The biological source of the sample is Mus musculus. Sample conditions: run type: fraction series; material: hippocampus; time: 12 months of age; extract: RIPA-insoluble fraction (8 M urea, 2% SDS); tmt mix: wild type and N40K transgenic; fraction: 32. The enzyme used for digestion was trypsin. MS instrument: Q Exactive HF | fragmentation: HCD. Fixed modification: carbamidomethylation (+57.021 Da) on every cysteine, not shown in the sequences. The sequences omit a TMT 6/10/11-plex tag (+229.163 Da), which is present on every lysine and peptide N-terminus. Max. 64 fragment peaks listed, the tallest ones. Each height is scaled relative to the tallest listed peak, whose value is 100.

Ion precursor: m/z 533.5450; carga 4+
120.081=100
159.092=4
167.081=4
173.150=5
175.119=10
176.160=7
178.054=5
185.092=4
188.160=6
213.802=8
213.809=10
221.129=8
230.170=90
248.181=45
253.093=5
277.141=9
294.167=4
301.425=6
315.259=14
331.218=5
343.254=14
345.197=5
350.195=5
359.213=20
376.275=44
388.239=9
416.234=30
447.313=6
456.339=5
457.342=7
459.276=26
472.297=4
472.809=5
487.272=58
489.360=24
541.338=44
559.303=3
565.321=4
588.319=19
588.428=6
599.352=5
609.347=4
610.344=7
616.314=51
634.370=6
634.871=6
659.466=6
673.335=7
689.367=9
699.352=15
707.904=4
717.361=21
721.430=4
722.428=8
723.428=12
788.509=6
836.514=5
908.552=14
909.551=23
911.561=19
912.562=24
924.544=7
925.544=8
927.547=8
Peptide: EGAETFADHREGILK
Estimated confidence: firm, 99%
Modified residues: only the fixed ones | Elemental formula: C88[13C]8H153N23[15N]2O29 | Calculated monoisotopic mass: 2130.1475 Da | Precursor mass error: +1.6 ppm | Explained intensity: 63% | Bonds covered: 12 of 14 | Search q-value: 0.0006 | Organism: Mus musculus | Precursor neutral mass: 2130.151 Da | Order taken from the database: A7-D8, G12-I13
Fragment ions:
* 120.081 = imm. F
* 230.170 = tag ion
* 253.093 = DH internal
* 294.167 = HR internal
* 331.218 = a1
* 359.213 = b1
* 376.275 = y1
* 388.239 = a2
* 416.234 = b2
* 459.276 = a3
* 472.809 = y6 2+
* 487.272 = b3
* 489.360 = y2
* 541.338 = y7 2+
* 588.319 = a4
* 616.314 = b4
* 634.370 = y9 2+
* 634.871 = y9 2+ M+1
* 659.466 = y4
* 689.367 = a5
* 699.352 = b5-H2O
* 707.904 = y10 2+
* 717.361 = b5
* 788.509 = y5